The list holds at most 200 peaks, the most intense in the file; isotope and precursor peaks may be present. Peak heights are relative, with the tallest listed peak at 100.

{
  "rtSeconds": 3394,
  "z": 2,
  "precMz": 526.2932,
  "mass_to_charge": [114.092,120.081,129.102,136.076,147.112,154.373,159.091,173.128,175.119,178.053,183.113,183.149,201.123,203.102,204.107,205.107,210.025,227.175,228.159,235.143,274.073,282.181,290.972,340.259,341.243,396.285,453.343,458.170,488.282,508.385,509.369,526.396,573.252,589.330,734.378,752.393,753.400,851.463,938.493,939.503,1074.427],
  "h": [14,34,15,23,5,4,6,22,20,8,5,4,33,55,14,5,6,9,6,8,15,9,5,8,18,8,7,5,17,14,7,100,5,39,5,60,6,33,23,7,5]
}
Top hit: LSVYTALQ[Deamidated]R
Estimated probability: 95%
Formula: C47H78N12O15 | Monoisotopic mass: 1050.5710 Da | Precursor error: +0.8 ppm | Share of listed intensity explained: 44% | From protein: Plectin (Plec, Q9QXS1) | Species: Mus musculus | Measured neutral mass: 1050.572 Da
Marked peaks:
136.076	immonium Y
173.128	a2
175.119	y1
183.113	b2-H2O
201.123	b2
282.181	b3-H2O
488.282	y4
589.330	y5
734.378	y6-H2O
752.393	y6
753.400	y6 iso1
851.463	y7
938.493	y8
939.503	y8 iso1

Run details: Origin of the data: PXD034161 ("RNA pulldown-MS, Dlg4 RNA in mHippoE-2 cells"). Taxonomy: Mus musculus. Conditions of this sample: strain: mHippoE-2; material: hippocampal cell line lysate; extract: RNA pulldown, streptavidin-agarose, biotin elution. Peptides were generated by digestion with trypsin. Tandem mass spectra were obtained on Q Exactive HF.